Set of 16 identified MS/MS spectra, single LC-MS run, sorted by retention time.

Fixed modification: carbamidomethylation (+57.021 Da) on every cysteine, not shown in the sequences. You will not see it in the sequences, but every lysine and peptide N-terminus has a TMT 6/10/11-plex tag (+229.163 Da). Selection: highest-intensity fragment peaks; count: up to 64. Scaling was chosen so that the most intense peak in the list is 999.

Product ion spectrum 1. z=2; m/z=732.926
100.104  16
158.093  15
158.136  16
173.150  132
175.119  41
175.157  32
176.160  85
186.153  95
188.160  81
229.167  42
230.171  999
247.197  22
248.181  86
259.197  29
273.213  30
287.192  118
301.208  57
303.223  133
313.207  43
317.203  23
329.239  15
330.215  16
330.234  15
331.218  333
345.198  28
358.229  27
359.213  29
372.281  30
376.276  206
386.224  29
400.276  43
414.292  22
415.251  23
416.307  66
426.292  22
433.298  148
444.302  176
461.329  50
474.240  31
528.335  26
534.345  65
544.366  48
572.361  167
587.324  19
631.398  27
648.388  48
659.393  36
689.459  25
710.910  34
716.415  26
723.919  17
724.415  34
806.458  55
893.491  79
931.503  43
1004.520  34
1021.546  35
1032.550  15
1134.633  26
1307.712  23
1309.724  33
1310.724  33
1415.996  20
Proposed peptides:
1. TLQSGTNTGK (confidence 0.99)
PTMs: only the fixed ones | Matched intensity: 65% | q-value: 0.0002
Fragment annotation: 230.171 = tag ion | 331.218 = b1 | 376.276 = y1 | 444.302 = b2 | 572.361 = b3 | 433.298 = y2 | 303.223 = a1 | 893.491 = y7 | 416.307 = a2 | 534.345 = y3 | 806.458 = y6 | 544.366 = a3 | 648.388 = y4 | 931.503 = b7 | 659.393 = b4 | 1021.546 = y8 | 724.415 = precursor-NH3 2+ | 1004.520 = y8-NH3 | 631.398 = a4 | 716.415 = b5 | 1134.633 = y9 | 426.292 = b2-H2O | 723.919 = precursor-H2O 2+ | 1032.550 = b8

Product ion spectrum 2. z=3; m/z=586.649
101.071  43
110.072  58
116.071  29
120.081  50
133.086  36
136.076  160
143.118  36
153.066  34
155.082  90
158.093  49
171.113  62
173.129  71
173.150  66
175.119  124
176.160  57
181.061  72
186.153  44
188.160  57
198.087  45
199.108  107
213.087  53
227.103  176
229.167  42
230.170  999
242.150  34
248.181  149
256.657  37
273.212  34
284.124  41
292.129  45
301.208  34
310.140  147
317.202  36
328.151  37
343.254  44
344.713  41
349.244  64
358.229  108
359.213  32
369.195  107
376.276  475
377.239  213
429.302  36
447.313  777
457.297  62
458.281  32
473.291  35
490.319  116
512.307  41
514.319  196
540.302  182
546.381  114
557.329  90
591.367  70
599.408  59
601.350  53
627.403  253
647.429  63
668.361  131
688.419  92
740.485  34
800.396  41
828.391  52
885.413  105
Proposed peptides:
1. FYQCGPETVAK (confidence 0.99)
PTMs: only the fixed ones | Matched intensity: 55% | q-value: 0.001 | Species: Emiliania huxleyi
Fragment annotation: 230.170 = tag ion | 447.313 = y2 | 376.276 = y1 | 377.239 = b1 | 540.302 = b2 | 136.076 = Imm-Y | 310.140 = int(PET-H2O) | 668.361 = b3 | 546.381 = y3 | 885.413 = b5 | 349.244 = a1 | 647.429 = y4 | 828.391 = b4 | 120.081 = Imm-F | 101.071 = Imm-Q | 800.396 = a4 | 512.307 = a2 | 284.124 = int(GPE) | 328.151 = int(PET) | 429.302 = y2-H2O

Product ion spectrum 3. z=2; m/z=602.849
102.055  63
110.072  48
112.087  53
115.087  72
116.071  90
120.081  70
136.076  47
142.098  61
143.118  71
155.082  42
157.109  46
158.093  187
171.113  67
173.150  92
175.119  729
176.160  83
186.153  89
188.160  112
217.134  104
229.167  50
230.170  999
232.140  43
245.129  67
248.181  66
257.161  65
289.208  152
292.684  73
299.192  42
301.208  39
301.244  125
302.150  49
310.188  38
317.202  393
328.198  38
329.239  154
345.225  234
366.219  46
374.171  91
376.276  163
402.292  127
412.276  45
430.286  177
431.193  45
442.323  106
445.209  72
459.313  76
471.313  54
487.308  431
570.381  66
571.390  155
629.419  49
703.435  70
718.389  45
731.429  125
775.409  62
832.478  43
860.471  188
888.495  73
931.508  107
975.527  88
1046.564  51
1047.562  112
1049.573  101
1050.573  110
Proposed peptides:
1. SIGPFEAVR (confidence 0.99)
PTMs: only the fixed ones | Matched intensity: 68% | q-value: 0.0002 | Species: Emiliania huxleyi
Fragment annotation: 230.170 = tag ion | 175.119 = y1 | 487.308 = b3 | 317.202 = b1 | 345.225 = y3 | 860.471 = b6 | 158.093 = y1-NH3 | 430.286 = b2 | 289.208 = a1 | 402.292 = a2 | 731.429 = b5 | 931.508 = b7 | 217.134 = int(PF-CO) | 374.171 = int(PFE) | 459.313 = a3 | 888.495 = y8 | 445.209 = int(PFEA) | 143.118 = int(IG-CO) | 120.081 = Imm-F | 703.435 = a5 | 245.129 = int(PF) | 171.113 = int(IG) | 257.161 = y2-NH3 | 102.055 = Imm-E | 775.409 = y7 | 112.087 = Imm-R-NH3 | 302.150 = int(GPF) | 157.109 = y1-H2O | 412.276 = b2-H2O | 431.193 = int(GPFE) | 718.389 = y6 | 832.478 = a6 | 155.082 = int(GP) | 328.198 = y3-NH3

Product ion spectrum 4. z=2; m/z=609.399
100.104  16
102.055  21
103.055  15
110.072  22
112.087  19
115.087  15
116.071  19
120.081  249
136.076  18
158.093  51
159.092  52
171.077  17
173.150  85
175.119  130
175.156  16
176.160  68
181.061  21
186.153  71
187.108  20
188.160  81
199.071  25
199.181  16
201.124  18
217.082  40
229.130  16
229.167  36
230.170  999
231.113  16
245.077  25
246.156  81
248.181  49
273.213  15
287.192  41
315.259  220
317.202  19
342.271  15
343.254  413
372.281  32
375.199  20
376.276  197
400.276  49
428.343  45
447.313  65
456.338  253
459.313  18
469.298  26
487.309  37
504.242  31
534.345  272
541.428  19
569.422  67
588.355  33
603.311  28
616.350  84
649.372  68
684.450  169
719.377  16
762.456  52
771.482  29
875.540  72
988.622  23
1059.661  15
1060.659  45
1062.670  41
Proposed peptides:
1. LLLDSAK (confidence 0.99)
PTMs: only the fixed ones | Matched intensity: 61% | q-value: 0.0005 | Species: Emiliania huxleyi
Fragment annotation: 230.170 = tag ion | 343.254 = b1 | 534.345 = y3 | 456.338 = b2 | 315.259 = a1 | 376.276 = y1 | 684.450 = b4 | 875.540 = y6 | 649.372 = y4 | 569.422 = b3 | 447.313 = y2 | 762.456 = y5 | 428.343 = a2 | 771.482 = b5 | 541.428 = a3
Another precursor seems to contribute: GLSEFTDEDVEEAR, charge 3, m/z 609.30; its peaks: 175.119 = y1 | 246.156 = y2 | 375.199 = y3 | 400.276 = b2 | 487.309 = b3 | 504.242 = y4 | 603.311 = y5 | 616.350 = b4

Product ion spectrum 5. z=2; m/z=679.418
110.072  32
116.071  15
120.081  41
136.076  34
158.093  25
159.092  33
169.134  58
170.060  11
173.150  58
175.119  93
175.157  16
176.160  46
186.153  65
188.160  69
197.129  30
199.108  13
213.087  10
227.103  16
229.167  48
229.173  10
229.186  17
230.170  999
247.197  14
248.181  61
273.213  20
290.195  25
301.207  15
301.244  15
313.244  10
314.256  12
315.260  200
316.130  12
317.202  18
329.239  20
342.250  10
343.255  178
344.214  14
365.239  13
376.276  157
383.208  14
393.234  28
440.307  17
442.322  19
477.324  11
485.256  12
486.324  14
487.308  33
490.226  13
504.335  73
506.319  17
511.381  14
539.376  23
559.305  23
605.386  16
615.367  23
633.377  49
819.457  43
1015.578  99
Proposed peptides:
1. LPVWEQK (confidence 0.99)
PTMs: only the fixed ones | Matched intensity: 64% | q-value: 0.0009
Fragment annotation: 230.170 = tag ion | 315.260 = a1 | 343.255 = b1 | 376.276 = y1 | 1015.578 = y6 | 504.335 = y2 | 633.377 = y3 | 819.457 = y4 | 487.308 = y2-NH3 | 159.092 = Imm-W | 539.376 = b3 | 615.367 = y3-H2O | 440.307 = b2 | 383.208 = int(PVW) | 511.381 = a3 | 486.324 = y2-H2O

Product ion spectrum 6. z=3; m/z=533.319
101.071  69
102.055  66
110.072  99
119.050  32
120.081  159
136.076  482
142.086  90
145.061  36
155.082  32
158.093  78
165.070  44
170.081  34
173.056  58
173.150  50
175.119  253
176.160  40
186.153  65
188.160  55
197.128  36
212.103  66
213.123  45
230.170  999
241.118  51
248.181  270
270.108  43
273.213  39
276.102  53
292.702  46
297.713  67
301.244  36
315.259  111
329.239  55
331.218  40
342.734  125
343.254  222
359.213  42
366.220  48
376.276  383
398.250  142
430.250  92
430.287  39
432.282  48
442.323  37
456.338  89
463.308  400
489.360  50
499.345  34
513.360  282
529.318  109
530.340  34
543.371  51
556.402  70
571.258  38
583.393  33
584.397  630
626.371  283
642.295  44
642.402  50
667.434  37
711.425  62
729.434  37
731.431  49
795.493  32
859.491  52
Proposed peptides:
1. IIGAM[Oxidation]QLYSK (confidence 0.99)
PTMs: oxidation on M5 | Matched intensity: 58% | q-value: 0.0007
Fragment annotation: 230.170 = tag ion | 584.397 = b4 | 136.076 = Imm-Y | 463.308 = y2 | 376.276 = y1 | 626.371 = y3 | 513.360 = b3 | 343.254 = b1 | 315.259 = a1 | 456.338 = b2 | 556.402 = a4 | 101.071 = Imm-Q | 276.102 = int(M[Oxidation]Q) | 859.491 = b6 | 731.431 = b5 | 667.434 = b5-CH4SO | 795.493 = b6-CH4SO

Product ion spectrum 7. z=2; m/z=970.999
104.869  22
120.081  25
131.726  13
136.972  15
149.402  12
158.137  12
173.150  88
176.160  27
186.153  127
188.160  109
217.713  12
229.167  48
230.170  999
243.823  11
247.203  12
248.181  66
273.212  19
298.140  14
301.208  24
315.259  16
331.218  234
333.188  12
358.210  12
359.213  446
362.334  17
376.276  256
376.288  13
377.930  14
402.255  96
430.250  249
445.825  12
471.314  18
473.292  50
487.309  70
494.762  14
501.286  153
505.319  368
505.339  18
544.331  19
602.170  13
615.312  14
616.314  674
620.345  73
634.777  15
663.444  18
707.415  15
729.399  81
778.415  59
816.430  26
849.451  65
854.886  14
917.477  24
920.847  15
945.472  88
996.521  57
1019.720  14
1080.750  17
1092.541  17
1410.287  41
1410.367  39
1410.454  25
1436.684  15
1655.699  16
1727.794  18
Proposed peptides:
1. EAADLSEFASADEK (confidence 0.99)
PTMs: only the fixed ones | Matched intensity: 79% | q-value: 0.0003 | Species: Emiliania huxleyi
Fragment annotation: 230.170 = tag ion | 616.314 = b4 | 359.213 = b1 | 505.319 = y2 | 376.276 = y1 | 430.250 = b2 | 331.218 = a1 | 501.286 = b3 | 402.255 = a2 | 945.472 = b7 | 729.399 = b5 | 620.345 = y3 | 487.309 = y2-H2O | 849.451 = y6 | 778.415 = y5 | 996.521 = y7 | 473.292 = a3 | 816.430 = b6 | 120.081 = Imm-F | 917.477 = a7 | 1092.541 = b8 | 1436.684 = b12

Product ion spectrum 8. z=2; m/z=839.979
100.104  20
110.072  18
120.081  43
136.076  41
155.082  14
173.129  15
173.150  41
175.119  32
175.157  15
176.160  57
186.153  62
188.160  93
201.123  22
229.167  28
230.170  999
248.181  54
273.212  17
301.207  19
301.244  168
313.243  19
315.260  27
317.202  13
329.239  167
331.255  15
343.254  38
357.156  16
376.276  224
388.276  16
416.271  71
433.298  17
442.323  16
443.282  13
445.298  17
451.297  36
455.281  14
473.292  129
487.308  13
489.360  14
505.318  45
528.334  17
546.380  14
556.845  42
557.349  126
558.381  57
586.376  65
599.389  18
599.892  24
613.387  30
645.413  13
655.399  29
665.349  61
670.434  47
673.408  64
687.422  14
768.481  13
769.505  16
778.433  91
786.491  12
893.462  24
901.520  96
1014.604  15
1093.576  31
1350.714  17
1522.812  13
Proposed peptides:
1. VSGLSLDLCEK (confidence 0.99)
PTMs: only the fixed ones | Matched intensity: 68% | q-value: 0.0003 | Species: Emiliania huxleyi
Fragment annotation: 230.170 = tag ion | 376.276 = y1 | 301.244 = a1 | 329.239 = b1 | 473.292 = b3 | 901.520 = b7 | 778.433 = y4 | 416.271 = b2 | 586.376 = b4 | 673.408 = b5 | 665.349 = y3 | 558.381 = a4 | 505.318 = y2 | 1093.576 = y7 | 655.399 = b5-H2O | 893.462 = y5 | 1350.714 = y10 | 445.298 = a3 | 388.276 = a2 | 1014.604 = b8 | 455.281 = b3-H2O | 487.308 = y2-H2O | 768.481 = b6-H2O | 645.413 = a5 | 786.491 = b6

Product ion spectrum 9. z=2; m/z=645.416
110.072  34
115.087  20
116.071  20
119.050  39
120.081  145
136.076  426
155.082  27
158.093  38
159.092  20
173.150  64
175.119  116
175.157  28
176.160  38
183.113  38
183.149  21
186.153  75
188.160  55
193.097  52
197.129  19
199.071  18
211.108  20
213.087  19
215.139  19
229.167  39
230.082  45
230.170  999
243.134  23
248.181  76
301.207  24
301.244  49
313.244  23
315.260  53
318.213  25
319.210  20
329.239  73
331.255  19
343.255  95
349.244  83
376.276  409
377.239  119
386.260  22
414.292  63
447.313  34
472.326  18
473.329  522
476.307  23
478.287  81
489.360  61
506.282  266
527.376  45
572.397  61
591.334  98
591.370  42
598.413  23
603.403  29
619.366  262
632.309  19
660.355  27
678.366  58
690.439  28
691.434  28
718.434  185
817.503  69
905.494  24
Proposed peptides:
1. FELVVPK (confidence 0.99)
PTMs: only the fixed ones | Matched intensity: 58% | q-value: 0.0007 | Species: Emiliania huxleyi
Fragment annotation: 230.170 = tag ion | 473.329 = y2 | 376.276 = y1 | 506.282 = b2 | 619.366 = b3 | 718.434 = b4 | 120.081 = Imm-F | 377.239 = b1 | 349.244 = a1 | 478.287 = a2 | 817.503 = b5 | 572.397 = y3 | 591.370 = a3 | 690.439 = a4

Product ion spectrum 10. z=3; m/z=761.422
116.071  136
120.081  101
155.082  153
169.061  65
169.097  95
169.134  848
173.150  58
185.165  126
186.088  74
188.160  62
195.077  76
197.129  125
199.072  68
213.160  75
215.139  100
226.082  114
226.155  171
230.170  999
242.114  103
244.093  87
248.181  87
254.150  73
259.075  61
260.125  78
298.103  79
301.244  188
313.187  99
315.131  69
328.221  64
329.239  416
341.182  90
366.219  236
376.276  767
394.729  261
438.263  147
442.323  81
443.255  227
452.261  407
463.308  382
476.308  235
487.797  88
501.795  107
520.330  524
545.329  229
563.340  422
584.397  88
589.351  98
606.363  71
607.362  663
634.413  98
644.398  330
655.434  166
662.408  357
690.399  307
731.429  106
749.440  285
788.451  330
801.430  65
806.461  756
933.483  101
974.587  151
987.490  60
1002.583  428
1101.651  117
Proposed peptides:
1. VFSVSGPVVIANEM[Oxidation]SGSK (confidence 0.99)
PTMs: oxidation on M14 | Matched intensity: 76% | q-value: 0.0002 | Species: Emiliania huxleyi
Fragment annotation: 230.170 = tag ion | 169.134 = int(PV-CO) | 376.276 = y1 | 806.461 = b6 | 607.362 = y4 | 520.330 = y3 | 1002.583 = b8 | 563.340 = b3 | 329.239 = b1 | 463.308 = y2 | 662.408 = b4 | 644.398 = b4-H2O | 788.451 = b6-H2O | 690.399 = y5-CH4SO | 749.440 = b5 | 476.308 = b2 | 545.329 = b3-H2O | 301.244 = a1 | 155.082 = int(GP) | 974.587 = a8 | 185.165 = int(VI-CO) | 197.129 = int(PV) | 1101.651 = b9 | 226.082 = int(NE-H2O) | 731.429 = b5-H2O | 242.114 = int(SGP) | 120.081 = Imm-F | 933.483 = y7-CH4SO | 634.413 = a4 | 589.351 = y4-H2O | 341.182 = int(VSGP) | 244.093 = int(NE) | 213.160 = int(VI) | 186.088 = int(AN) | 254.150 = int(GPV) | 315.131 = int(ANE)

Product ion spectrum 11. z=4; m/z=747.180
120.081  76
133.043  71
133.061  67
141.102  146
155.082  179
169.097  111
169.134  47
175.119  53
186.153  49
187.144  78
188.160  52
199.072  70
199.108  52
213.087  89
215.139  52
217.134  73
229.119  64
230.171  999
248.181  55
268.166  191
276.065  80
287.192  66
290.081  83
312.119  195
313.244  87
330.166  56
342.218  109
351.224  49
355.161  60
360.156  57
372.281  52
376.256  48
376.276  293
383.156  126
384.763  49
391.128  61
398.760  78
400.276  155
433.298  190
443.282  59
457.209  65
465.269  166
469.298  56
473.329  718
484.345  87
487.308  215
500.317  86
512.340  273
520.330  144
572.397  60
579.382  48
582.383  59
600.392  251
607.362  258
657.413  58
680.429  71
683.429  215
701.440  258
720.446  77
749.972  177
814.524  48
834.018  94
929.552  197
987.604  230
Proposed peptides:
1. GLSLTLDCETPAPGKPGLLSSGK (confidence 0.99)
PTMs: only the fixed ones | Matched intensity: 58% | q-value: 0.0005
Fragment annotation: 230.171 = tag ion | 376.276 = y1 | 512.340 = int(PGK) | 701.440 = b5 | 607.362 = y4 | 600.392 = b4 | 987.604 = y8 | 683.429 = b5-H2O | 487.308 = b3 | 929.552 = b7 | 268.166 = int(PGL) | 433.298 = y2 | 749.972 = y11 2+ | 400.276 = b2 | 520.330 = y3 | 834.018 = y13 2+ | 500.317 = y11 3+ | 720.446 = y5 | 133.043 = Imm-C(cam) | 680.429 = int(PAPGK) | 287.192 = b1 | 391.128 = int(CET) | 572.397 = a4 | 582.383 = b4-H2O | 330.166 = int(TLD) | 469.298 = b3-H2O | 372.281 = a2 | 814.524 = b6

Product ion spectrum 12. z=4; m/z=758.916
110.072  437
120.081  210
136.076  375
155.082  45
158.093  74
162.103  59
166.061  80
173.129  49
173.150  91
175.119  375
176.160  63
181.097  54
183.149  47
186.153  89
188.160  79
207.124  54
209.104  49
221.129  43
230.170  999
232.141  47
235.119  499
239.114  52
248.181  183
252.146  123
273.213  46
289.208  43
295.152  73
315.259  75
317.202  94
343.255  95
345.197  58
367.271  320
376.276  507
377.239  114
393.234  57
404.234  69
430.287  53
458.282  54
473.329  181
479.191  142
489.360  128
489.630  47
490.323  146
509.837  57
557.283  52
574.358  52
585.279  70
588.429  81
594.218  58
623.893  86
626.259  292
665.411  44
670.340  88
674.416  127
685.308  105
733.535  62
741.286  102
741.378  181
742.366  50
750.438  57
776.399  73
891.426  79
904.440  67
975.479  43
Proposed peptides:
1. YYNAYATFLDPHTVEAVDKK (confidence 0.99)
PTMs: only the fixed ones | Matched intensity: 45% | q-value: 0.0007
Fragment annotation: 230.170 = tag ion | 376.276 = y1 | 110.072 = Imm-H | 136.076 = Imm-Y | 367.271 = y2 2+ | 120.081 = Imm-F | 741.378 = b4 | 674.416 = y8 2+ | 670.340 = b3 | 623.893 = y7 2+ | 904.440 = b5 | 733.535 = y2 | 509.837 = y5 2+ | 393.234 = b1 | 574.358 = y6 2+ | 665.411 = y8-H2O 2+ | 975.479 = b6

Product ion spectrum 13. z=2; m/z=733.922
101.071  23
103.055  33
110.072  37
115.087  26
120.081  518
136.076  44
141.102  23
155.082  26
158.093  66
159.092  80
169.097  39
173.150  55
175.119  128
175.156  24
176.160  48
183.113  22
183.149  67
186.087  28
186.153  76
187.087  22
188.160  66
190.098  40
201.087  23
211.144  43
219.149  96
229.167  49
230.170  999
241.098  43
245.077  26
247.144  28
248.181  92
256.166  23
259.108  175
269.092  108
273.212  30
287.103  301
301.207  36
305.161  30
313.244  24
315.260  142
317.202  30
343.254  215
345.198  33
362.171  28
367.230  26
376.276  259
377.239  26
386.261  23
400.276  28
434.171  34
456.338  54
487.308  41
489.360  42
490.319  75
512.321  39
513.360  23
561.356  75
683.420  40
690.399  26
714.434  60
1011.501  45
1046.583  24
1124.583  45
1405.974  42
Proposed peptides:
1. LLGSGGFGQVFR (confidence 0.99)
PTMs: only the fixed ones | Matched intensity: 47% | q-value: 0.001
Fragment annotation: 230.170 = tag ion | 120.081 = Imm-F | 343.254 = b1 | 315.260 = a1 | 175.119 = y1 | 158.093 = y1-NH3 | 714.434 = b6 | 456.338 = b2 | 1011.501 = y10 | 1124.583 = y11 | 305.161 = y2-NH3 | 1046.583 = b9 | 101.071 = Imm-Q | 513.360 = b3

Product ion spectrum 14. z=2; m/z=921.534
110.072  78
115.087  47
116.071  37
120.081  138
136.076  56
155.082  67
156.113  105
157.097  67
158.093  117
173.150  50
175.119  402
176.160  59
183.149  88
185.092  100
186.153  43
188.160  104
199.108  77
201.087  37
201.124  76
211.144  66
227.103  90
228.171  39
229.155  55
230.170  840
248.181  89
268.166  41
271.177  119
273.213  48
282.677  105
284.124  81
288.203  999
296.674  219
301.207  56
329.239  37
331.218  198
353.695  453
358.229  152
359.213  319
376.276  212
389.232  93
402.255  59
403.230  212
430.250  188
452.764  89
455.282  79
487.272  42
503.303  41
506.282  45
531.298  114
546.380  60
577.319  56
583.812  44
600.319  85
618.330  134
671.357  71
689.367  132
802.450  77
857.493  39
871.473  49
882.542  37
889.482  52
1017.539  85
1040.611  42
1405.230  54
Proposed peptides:
1. EATSALSAGPLLVDLR (confidence 0.99)
PTMs: only the fixed ones | Matched intensity: 59% | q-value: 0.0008
Fragment annotation: 288.203 = y2 | 230.170 = tag ion | 175.119 = y1 | 359.213 = b1 | 403.230 = y3 | 331.218 = a1 | 430.250 = b2 | 618.330 = b4 | 689.367 = b5 | 271.177 = y2-NH3 | 158.093 = y1-NH3 | 531.298 = b3 | 183.149 = int(PL-CO) | 600.319 = b4-H2O | 1017.539 = b9 | 802.450 = b6 | 201.124 = int(LS) | 671.357 = b5-H2O | 155.082 = int(GP) | 211.144 = int(PL) | 402.255 = a2 | 889.482 = b7 | 871.473 = b7-H2O | 1040.611 = y10 | 268.166 = int(GPL) | 503.303 = a3 | 882.542 = y8

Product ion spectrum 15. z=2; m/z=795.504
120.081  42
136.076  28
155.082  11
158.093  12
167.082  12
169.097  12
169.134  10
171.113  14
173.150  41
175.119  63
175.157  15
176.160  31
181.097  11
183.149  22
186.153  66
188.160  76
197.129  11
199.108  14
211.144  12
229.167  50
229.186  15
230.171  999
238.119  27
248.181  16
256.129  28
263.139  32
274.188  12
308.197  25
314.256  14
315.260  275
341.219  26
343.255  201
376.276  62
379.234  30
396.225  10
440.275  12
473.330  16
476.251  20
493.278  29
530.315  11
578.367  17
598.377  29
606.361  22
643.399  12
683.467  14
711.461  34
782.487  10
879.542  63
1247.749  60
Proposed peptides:
1. IPTGLPPIANIVR (confidence 0.99)
PTMs: only the fixed ones | Matched intensity: 73% | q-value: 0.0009 | Species: Emiliania huxleyi
Fragment annotation: 230.171 = tag ion | 315.260 = a1 | 343.255 = b1 | 879.542 = y8 | 175.119 = y1 | 1247.749 = y12 | 711.461 = b5 | 379.234 = int(PPIA) | 598.377 = b4 | 493.278 = int(PPIAN) | 256.129 = int(PTG) | 238.119 = int(PTG-H2O) | 308.197 = int(LPP) | 606.361 = int(PPIANI) | 683.467 = a5 | 158.093 = y1-NH3 | 274.188 = y2 | 440.275 = y8 2+ | 782.487 = y7 | 396.225 = int(PIAN)

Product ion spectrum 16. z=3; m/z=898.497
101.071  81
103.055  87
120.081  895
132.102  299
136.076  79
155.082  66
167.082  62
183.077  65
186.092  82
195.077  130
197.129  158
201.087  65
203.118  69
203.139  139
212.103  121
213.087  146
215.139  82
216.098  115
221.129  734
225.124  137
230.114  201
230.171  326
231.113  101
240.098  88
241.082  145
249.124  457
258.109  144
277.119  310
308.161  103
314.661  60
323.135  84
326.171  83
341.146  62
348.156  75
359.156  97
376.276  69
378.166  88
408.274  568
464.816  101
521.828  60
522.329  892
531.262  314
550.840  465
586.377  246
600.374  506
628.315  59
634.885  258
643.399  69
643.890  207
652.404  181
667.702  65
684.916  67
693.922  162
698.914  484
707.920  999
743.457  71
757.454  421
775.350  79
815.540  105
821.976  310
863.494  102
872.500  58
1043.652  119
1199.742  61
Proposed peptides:
1. LKDIDGVSQVETQEITFEAL (confidence 0.99)
PTMs: only the fixed ones | Matched intensity: 81% | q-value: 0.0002
Fragment annotation: 707.920 = b9 2+ | 120.081 = Imm-F | 522.329 = b5 2+ | 221.129 = int(TF-CO) | 408.274 = b3 2+ | 600.374 = b7 2+ | 698.914 = b9-H2O 2+ | 550.840 = b6 2+ | 249.124 = int(TF) | 757.454 = b10 2+ | 230.171 = tag ion | 821.976 = b11 2+ | 277.119 = int(FE) | 132.102 = y1 | 634.885 = b8-H2O 2+ | 586.377 = int(KDI) | 643.890 = b8 2+ | 230.114 = int(TQ) | 197.129 = int(IT-H2O) | 258.109 = int(QE) | 203.139 = y2 | 212.103 = int(TQ-H2O) | 1043.652 = b5 | 216.098 = int(SQ) | 815.540 = b3 | 863.494 = b12-H2O 2+ | 231.113 = int(TF-H2O) | 464.816 = b4 2+ | 359.156 = int(ETQ) | 378.166 = int(TFE) | 240.098 = int(QE-H2O) | 215.139 = int(IT) | 101.071 = Imm-Q | 348.156 = int(FEA) | 183.077 = int(EA-H2O) | 201.087 = int(EA) | 341.146 = int(ETQ-H2O) | 1199.742 = b7 | 872.500 = b12 2+

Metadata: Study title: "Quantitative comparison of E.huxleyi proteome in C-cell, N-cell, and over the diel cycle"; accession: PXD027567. The biological source of the sample is Emiliania huxleyi. Peptides were produced with trypsin as the protease. Spectra were recorded on Q Exactive HF using HCD fragmentation.